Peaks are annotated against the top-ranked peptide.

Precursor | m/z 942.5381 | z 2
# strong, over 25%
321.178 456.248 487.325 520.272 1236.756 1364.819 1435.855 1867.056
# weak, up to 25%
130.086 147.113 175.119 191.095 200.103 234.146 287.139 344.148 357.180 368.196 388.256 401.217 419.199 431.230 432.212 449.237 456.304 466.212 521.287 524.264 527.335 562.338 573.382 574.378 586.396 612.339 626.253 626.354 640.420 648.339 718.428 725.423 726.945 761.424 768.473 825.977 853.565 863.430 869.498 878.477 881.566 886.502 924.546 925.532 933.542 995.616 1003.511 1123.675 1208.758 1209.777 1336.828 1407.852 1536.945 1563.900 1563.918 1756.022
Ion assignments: 147.113 is y1 +K; 234.146 is y2 +S; 321.178 is y3 +S; 449.237 is y4 +Q; 520.272 is y5 +A; 648.339 is y6 +Q; 761.424 is y7 +L; 1003.511 is y9 +NQ; 1756.022 is y15; 878.477 is y15++; 527.335 is b4; 640.420 is b5 +L; 768.473 is b6 +Q; 881.566 is b7 +L; 995.616 is b8 +N; 1123.675 is b9 +Q; 562.338 is b9++; 1236.756 is b10 +L; 1364.819 is b11 +Q; 1435.855 is b12 +A; 718.428 is b12++; 1563.900 is b13 +Q; 825.977 is b14++ +S; 869.498 is b15++ +S; 130.086 is y1-NH3; 431.230 is y4-H2O; 432.212 is y4-NH3; 853.565 is a7; 1208.758 is a10; 1407.852 is a12; 933.542 is prec-H2O++; 200.103 is QA internal; 287.139 is AQS internal
Candidate: KRLELQLNQLQAQSSK
Assignment confidence: very high, 99%
Other contenders: none close
Modified residues: none; Theoretical neutral mass: 1883.0589 Da; Mass error: +1.5 ppm; Intensity explained: 51%; Cleavages seen: 13 of 15; Source protein: PspA/IM30 family protein (SRIMR7_30185, A0ABY3ZD84); Protein's organism: Streptomyces rimosus; Precursor neutral mass: 1883.062 Da

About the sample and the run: Species: Streptomyces rimosus subsp. rimosus. Conditions of this sample: material: cells. Digest: trypsin. Mass spectrometer used: Q Exactive HF. Processing: isotope clusters collapsed and converted to charge 1; other peaks left as measured.